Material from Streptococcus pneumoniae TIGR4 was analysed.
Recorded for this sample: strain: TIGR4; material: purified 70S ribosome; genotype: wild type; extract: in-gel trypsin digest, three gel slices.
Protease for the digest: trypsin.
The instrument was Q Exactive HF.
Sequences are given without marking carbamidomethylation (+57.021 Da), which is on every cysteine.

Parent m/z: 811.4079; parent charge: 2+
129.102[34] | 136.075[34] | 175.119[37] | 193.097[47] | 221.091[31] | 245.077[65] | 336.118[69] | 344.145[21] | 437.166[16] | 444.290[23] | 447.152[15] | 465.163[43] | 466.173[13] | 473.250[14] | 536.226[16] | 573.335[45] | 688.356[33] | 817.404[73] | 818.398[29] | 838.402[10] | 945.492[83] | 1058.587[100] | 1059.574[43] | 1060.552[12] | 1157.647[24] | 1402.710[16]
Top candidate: GYDEVLKEDEAVVR (0.99)
Molecular formula: C70H112N18O26
Calculated mass: 1620.7995 Da
Error: +1.1 ppm
Intensity explained: 82%
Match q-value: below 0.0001
Organism: Streptococcus pneumoniae
Measured neutral mass: 1620.801 Da
Peak assignments:
y9	1058.59
y8	945.49
y7	817.40
b3	336.12
internal DE	245.08
a2	193.10
y5	573.34
b4	465.16
y1	175.12
imm(Y)	136.08
y6	688.36
b2	221.09
y10	1157.65
y4	444.29
internal DEV	344.15
a4	437.17
b4-H2O	447.15
y8 2+	473.25